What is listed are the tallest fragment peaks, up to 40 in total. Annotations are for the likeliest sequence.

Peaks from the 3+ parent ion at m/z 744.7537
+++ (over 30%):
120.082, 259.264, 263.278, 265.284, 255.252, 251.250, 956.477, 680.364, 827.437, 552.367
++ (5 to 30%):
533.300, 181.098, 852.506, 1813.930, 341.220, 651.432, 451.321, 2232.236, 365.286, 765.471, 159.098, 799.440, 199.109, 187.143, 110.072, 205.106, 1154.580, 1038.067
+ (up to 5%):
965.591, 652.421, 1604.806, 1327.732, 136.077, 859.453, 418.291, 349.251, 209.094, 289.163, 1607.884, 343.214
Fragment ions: {"120.082": "imm(F)", "956.477": "b6", "680.364": "b4", "827.437": "b5", "552.367": "y2", "533.300": "b3", "852.506": "y5", "651.432": "y3", "451.321": "y1", "2232.236": "parent", "765.471": "y4", "799.440": "a5", "1154.580": "b8", "965.591": "y6"}
Proposed peptides:
- [TMTpro]-GGNFFEPTLLSNVTK[TMTpro] (prob. 0.99)
PTMs: a TMTpro tag on the N-terminus and a TMTpro tag on K15; Precursor mass error: -2.4 ppm; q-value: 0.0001; Precursor neutral mass: 2231.239 Da; Stretches of unproven order: G1-N3, P7-T8

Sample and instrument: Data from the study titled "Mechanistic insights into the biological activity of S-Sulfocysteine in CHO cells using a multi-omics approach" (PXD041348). Derived from Cricetulus griseus. Sample details: run type: fraction series; strain: CHO-K1 GS; material: cells; extract: tryptic peptides, high pH reversed-phase fraction; fraction: fraction 4. Enzyme used for proteolysis: trypsin. What were the spectra measured on? timsTOF Pro.